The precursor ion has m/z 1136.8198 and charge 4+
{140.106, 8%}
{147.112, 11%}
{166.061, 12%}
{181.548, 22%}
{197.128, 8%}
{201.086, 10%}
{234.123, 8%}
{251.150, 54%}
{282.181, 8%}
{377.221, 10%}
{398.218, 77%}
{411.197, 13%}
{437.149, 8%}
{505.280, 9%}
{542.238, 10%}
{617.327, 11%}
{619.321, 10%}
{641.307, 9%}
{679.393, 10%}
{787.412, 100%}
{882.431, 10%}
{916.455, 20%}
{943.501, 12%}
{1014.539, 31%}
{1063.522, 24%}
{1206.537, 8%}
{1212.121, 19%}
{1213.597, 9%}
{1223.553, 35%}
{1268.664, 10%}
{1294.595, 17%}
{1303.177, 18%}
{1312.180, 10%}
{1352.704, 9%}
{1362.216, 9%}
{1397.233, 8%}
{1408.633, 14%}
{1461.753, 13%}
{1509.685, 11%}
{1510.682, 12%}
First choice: IHFPLATYAPVISAEK(prop)AYHEQLSVAEITNAC(cam)FEPANQMVK 70%
Neutral mass: 4543.250 Da
Peak annotations: 147.112 y1+, 197.128 internal-PV, 201.086 internal-AE, 251.150 b2+, 282.181 internal-PLA, 377.221 y3+, 398.218 b3+, 411.197 internal-PANQ, 437.149 internal-C(cam)FE, 505.280 y4+, 542.238 internal-PANQM, 617.327 internal-PLATYA, 619.321 y5+, 641.307 internal-PANQMV, 679.393 b6+, 787.412 y7+, 916.455 y8+, 943.501 b8+, 1014.539 b9+, 1063.522 y9+, 1206.537 y10-NH3+, 1212.121 b21++, 1223.553 y10+, 1268.664 b22++, 1294.595 y11+, 1303.177 b23-H2O++, 1312.180 b23++, 1352.704 b24-H2O++, 1397.233 b25++, 1408.633 y12+, 1461.753 b26++, 1509.685 y13+, 1510.682 y13+ isotope

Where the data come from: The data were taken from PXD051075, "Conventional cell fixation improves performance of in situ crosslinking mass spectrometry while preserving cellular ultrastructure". Organisms in this study: Escherichia coli and Homo sapiens. Sample conditions: strain: A549; material: cells; treatment: 4% formaldehyde fixation; dose: 1 mM labeling reagent; time: 30 min labeling; medium: Ham's F-12K with 10% FBS. Protease: trypsin. Data were collected with HCD fragmentation on Orbitrap Eclipse.